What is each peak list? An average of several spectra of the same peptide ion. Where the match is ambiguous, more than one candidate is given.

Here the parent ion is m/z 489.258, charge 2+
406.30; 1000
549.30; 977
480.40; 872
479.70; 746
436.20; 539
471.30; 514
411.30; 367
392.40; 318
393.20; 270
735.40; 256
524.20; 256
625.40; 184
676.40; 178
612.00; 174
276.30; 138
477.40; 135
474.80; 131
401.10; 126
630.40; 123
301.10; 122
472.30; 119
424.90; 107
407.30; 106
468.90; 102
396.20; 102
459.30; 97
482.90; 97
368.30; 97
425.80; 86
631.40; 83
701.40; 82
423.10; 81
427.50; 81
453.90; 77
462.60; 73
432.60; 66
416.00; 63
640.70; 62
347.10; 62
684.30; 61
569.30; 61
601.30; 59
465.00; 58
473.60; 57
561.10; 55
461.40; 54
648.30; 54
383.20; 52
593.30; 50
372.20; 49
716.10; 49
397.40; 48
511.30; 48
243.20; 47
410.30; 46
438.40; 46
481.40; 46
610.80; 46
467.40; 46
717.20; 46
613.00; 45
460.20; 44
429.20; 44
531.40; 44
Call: EISVLC(+57.02)TR
Conf.: very strong, 99%
Close rivals: none
Modifications: carbamidomethylation on C6
Matched intensity: 38%
Residues whose order the peaks leave open: T7-R8
Peak annotations: 276.30 = y2 +TR | 436.20 = y3 +C(+57.02) | 549.30 = y4 +L | 648.30 = y5 +V | 735.40 = y6 +S | 368.30 = y6²⁺ | 424.90 = y7²⁺ +I | 243.20 = b2 +EI | 429.20 = b4 +SV | 630.40 = y5-H2O | 411.30 = b4-H2O | 524.20 = b5-H2O | 684.30 = b6-H2O | 480.40 = parent-H2O²⁺

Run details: This sample is of Schizosaccharomyces pombe origin. Peptide fragmentation: CID. MS2 resolution: low (0.5 m/z tolerance).